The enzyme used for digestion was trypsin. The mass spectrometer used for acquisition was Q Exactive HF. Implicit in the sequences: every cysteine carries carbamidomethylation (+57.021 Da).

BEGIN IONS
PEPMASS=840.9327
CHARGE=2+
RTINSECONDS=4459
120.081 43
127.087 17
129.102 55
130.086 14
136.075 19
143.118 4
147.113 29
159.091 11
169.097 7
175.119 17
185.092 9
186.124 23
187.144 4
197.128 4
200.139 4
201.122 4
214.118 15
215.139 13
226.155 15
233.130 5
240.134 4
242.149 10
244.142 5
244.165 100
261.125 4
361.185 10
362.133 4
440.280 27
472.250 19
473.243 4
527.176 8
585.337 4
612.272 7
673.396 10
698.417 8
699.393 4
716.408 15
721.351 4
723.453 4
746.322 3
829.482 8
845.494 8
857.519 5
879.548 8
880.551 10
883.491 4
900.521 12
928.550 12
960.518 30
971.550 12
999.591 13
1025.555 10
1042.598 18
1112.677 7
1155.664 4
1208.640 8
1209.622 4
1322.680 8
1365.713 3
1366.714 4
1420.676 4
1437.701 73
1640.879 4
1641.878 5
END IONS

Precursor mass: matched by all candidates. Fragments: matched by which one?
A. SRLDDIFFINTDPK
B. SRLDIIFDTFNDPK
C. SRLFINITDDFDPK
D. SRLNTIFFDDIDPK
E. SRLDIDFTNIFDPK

B, i.e. SRLDIIFDTFNDPK. Matches (b and y ions) = 7 for A, 14 for B, 5 for C, 5 for D and 8 for E.

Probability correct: 0.99
Interpreted peaks:
* 120.081 = imm. F
* 129.102 = y1-H2O
* 130.086 = y1-NH3
* 147.113 = y1
* 226.155 = y2-H2O
* 244.142 = b2
* 244.165 = y2
* 472.250 = b4
* 473.243 = y4
* 585.337 = b5
* 698.417 = b6
* 721.351 = y6
* 845.494 = b7
* 960.518 = b8
* 1208.640 = b10
* 1209.622 = y10
* 1322.680 = b11
* 1420.676 = b12-NH3
* 1437.701 = b12